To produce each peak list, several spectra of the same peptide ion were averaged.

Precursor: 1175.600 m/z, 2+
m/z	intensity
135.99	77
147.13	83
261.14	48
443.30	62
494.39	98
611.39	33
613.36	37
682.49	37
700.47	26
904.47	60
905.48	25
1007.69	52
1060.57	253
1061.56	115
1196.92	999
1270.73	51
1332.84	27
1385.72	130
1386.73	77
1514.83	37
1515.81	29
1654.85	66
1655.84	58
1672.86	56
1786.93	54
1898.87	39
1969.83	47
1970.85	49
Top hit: AAEEEQGFRPLDEASLLAYIK (uncertain)
Fragment annotation: 147.13 [y1], 494.39 [y4], 1007.69 [y9], 1332.84 [y12], 135.99 [Y immonium]

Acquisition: The sample is from Zea mays. Dissociation method: HCD. Fragment masses are of low resolution, good to about 0.5 m/z.